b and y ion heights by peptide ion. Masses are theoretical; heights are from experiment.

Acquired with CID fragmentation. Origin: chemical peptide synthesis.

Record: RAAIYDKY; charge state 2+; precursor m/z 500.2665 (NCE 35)
182.081 = 2700 "y1"
228.146 = 1500 "b2"
310.176 = 800 "y2"
345.682 = 300 "b6^2"
386.697 = 10000 "y6^2"
409.730 = 4199 "b7^2"
412.267 = 200 "b4"
422.216 = 200 "y7^2"
425.203 = 400 "y3"
588.266 = 200 "y4"
690.357 = 1100 "b6"
772.388 = 3201 "y6"
818.452 = 2100 "b7"

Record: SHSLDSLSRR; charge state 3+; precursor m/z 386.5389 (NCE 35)
175.119 = 200 "y1"
225.098 = 2000 "b2"
309.688 = 4600 "y5^2"
312.130 = 100 "b3"
367.201 = 200 "y6^2"
370.682 = 200 "b7^2"
423.743 = 900 "y7^2"
467.259 = 10000 "y8^2"
492.249 = 200 "b9^2"
540.241 = 1700 "b5"

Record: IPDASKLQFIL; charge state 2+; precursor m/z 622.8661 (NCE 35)
211.144 = 300 "b2"
245.186 = 700 "y2"
326.171 = 400 "b3"
392.254 = 400 "y3"
397.208 = 400 "b4"
427.243 = 400 "b8^2"
460.284 = 100 "y8^2"
484.240 = 900 "b5"
500.777 = 5298 "b9^2"
517.798 = 200 "y9^2"
520.313 = 300 "y4"
557.319 = 10000 "b10^2"
566.324 = 9399 "y10^2"
612.335 = 900 "b6"
725.419 = 700 "b7"
761.492 = 400 "y6"
848.524 = 800 "y7"
853.478 = 1700 "b8"
919.561 = 700 "y8"
1000.546 = 2500 "b9"
1034.588 = 1400 "y9"
1113.630 = 500 "b10"
1131.641 = 500 "y10"

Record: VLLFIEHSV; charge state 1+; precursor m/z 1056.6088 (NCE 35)
326.244 = 100 "b3"
342.177 = 1300 "y3"
471.220 = 1200 "y4"
473.312 = 700 "b4"
584.304 = 1400 "y5"
586.396 = 600 "b5"
715.439 = 1600 "b6"
731.372 = 1400 "y6"
844.456 = 1500 "y7"
852.498 = 9199 "b7"
939.530 = 10000 "b8"
957.540 = 800 "y8"

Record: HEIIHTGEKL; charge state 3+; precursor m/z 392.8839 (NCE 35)
132.102 = 1177 "y1"
267.109 = 1177 "b2"
315.672 = 5293 "b5^2"
342.687 = 2942 "y6^2"
366.195 = 2354 "b6^2"
380.193 = 588 "b3"
446.261 = 2354 "y4"
455.771 = 588 "y8^2"
459.227 = 1765 "b8^2"
493.277 = 3530 "b4"
520.293 = 1765 "y9^2"
523.275 = 10000 "b9^2"
547.309 = 4119 "y5"

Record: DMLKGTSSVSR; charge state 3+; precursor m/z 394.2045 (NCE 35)
175.119 = 1077 "y1"
181.113 = 308 "y3^2"
224.629 = 461 "y4^2"
247.075 = 1846 "b2"
262.151 = 2000 "y2"
268.145 = 615 "y5^2"
323.665 = 769 "b6^2"
347.180 = 461 "y7^2"
360.159 = 615 "b3"
361.219 = 1692 "y3"
367.181 = 1692 "b7^2"
410.697 = 308 "b8^2"
411.227 = 923 "y8^2"
448.251 = 1384 "y4"
460.231 = 1230 "b9^2"
467.769 = 10000 "y9^2"
488.254 = 308 "b4"
503.747 = 461 "b10^2"
533.290 = 615 "y10^2"
535.283 = 461 "y5"
646.323 = 308 "b6"
733.355 = 308 "b7"
820.387 = 154 "b8"

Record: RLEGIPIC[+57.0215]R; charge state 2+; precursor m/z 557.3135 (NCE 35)
175.119 = 2000 "y1"
228.632 = 100 "b4^2"
270.192 = 1200 "b2"
273.147 = 200 "y4^2"
333.700 = 400 "b6^2"
335.150 = 600 "y2"
399.235 = 4700 "b3"
448.234 = 200 "y3"
456.257 = 2200 "b4"
470.258 = 100 "b8^2"
545.286 = 5098 "y4"
569.341 = 7500 "b5"
658.370 = 700 "y5"
666.393 = 400 "b6"
715.392 = 10000 "y6"
779.477 = 5801 "b7"
844.435 = 3201 "y7"
939.508 = 3301 "b8"
957.519 = 5298 "y8"

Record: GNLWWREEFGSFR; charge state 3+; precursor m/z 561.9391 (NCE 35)
172.072 = 500 "b2"
285.156 = 1000 "b3"
307.158 = 500 "y5^2"
407.211 = 300 "b6^2"
409.219 = 300 "y3"
466.241 = 2100 "y4"
471.235 = 1200 "b4"
514.251 = 1200 "y8^2"
536.254 = 1600 "b8^2"
607.291 = 4700 "y9^2"
609.788 = 1500 "b9^2"
613.309 = 2300 "y5"
638.299 = 100 "b10^2"
657.314 = 300 "b5"
700.331 = 10000 "y10^2"
742.352 = 300 "y6"
756.873 = 3401 "y11^2"
871.394 = 300 "y7"
1071.501 = 200 "b8"

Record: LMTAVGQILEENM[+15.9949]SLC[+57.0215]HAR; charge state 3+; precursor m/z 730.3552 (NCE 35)
245.132 = 300 "b2"
328.668 = 100 "y5^2"
346.180 = 100 "b3"
417.217 = 200 "b4"
502.724 = 200 "y8^2"
516.285 = 400 "b5"
567.245 = 200 "y9^2"
631.766 = 400 "y10^2"
688.308 = 600 "y11^2"
744.850 = 500 "y12^2"
808.880 = 600 "y13^2"
814.449 = 200 "b8"
837.390 = 6299 "y14^2"
886.925 = 3000 "y15^2"
922.443 = 1801 "y16^2"
927.533 = 100 "b9"
972.967 = 10000 "y17^2"
1038.487 = 500 "y18^2"

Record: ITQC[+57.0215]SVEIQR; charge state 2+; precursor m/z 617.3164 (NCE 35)
175.119 = 200 "y1"
215.139 = 500 "b2"
303.178 = 2200 "y2"
343.198 = 400 "b3"
416.262 = 2800 "y3"
446.221 = 200 "y7^2"
503.228 = 1200 "b4"
510.251 = 10000 "y8^2"
545.304 = 5898 "y4"
560.774 = 4700 "y9^2"
590.260 = 800 "b5"
644.373 = 2000 "y5"
689.329 = 1200 "b6"
731.405 = 3899 "y6"
818.371 = 1300 "b7"
891.435 = 6401 "y7"
931.455 = 1300 "b8"
1019.494 = 2200 "y8"
1059.514 = 1100 "b9"
1120.542 = 300 "y9"